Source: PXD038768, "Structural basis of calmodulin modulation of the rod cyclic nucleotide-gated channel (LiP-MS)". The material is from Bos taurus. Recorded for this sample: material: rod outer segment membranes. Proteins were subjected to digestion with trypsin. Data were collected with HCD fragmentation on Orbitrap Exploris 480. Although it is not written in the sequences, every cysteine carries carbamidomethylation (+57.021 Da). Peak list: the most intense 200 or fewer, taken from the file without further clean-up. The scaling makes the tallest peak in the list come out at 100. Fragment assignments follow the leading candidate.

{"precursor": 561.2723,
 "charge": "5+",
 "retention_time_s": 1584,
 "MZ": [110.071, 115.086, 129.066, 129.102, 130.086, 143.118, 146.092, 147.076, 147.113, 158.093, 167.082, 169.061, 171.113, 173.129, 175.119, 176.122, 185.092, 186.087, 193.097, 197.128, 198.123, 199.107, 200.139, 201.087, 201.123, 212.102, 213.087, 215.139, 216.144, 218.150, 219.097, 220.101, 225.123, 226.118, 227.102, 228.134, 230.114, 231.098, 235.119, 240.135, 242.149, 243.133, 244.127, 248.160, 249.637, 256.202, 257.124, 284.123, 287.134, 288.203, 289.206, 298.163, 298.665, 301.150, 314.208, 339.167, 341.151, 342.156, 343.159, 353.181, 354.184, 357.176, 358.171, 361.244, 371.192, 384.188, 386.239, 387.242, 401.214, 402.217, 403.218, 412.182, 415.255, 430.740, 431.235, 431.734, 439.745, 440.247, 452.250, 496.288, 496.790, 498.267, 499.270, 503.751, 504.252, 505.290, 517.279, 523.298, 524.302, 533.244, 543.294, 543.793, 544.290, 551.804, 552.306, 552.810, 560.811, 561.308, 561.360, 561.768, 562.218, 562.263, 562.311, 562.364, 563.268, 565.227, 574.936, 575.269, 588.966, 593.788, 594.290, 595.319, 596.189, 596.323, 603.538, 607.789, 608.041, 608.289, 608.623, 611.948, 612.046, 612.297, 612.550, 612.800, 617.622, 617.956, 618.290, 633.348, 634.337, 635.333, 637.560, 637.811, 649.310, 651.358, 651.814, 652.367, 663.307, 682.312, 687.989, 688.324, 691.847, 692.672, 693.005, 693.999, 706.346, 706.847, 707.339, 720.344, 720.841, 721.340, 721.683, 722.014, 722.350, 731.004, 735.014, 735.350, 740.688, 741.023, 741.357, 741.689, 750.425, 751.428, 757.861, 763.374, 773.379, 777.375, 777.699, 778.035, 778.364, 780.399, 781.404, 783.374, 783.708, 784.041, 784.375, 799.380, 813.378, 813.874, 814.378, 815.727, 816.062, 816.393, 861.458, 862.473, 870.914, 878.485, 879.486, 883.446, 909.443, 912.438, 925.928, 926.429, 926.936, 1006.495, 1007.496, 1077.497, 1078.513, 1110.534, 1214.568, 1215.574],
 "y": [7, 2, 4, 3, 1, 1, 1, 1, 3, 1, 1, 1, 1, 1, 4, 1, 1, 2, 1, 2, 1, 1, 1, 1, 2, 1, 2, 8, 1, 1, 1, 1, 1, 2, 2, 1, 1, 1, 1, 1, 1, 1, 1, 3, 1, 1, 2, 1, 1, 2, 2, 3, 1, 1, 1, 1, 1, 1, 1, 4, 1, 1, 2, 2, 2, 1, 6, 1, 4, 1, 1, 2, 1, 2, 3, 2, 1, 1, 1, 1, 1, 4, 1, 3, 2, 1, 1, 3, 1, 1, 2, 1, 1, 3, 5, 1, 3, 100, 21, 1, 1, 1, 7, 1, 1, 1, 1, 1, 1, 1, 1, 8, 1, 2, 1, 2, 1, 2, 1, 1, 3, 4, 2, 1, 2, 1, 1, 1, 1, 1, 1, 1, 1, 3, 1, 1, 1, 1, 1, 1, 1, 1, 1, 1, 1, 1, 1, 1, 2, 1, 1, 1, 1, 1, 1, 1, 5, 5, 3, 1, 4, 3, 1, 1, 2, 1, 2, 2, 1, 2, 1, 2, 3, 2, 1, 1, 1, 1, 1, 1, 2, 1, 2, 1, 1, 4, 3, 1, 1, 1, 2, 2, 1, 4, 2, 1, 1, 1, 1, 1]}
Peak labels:
175.119: y1
401.214: y3
498.267: y4
249.637: y4²⁺
595.319: y5
298.163: y5²⁺
780.399: y7
909.443: y8
1006.495: y9
503.751: y9²⁺
691.847: y13²⁺
588.966: y16³⁺
692.672: y19³⁺
721.683: y20³⁺
1110.534: y21²⁺
740.688: y21³⁺
783.374: y22³⁺
815.727: y23³⁺
129.066: b2
257.124: b3
358.171: b4
158.093: y1-NH3
287.134: y2-NH3
384.188: y3-NH3
706.346: y6-NH3
763.374: y7-NH3
240.135: int(PAA)
284.123: int(PEG)
412.182: int(PEGQ)
110.071: imm. H
176.122: y1+i
298.665: y5²⁺+i
402.217: y3+i
499.270: y4+i
504.252: y9²⁺+i
596.323: y5+i
693.005: y19³⁺+i
722.014: y20³⁺+i
722.350: y20³⁺+2i
741.023: y21³⁺+i
741.357: y21³⁺+2i
741.689: y21³⁺+3i
781.404: y7+i
783.708: y22³⁺+i
784.041: y22³⁺+2i
784.375: y22³⁺+3i
816.062: y23³⁺+i
816.393: y23³⁺+2i
1007.496: y9+i
Putative peptide: AGQTPQGSSSHPREPAAHPEGQPPPER [0.99]
Error: +0.8 ppm
Share of listed intensity explained: 23%
Species: Bos taurus
Observed mass: 2801.325 Da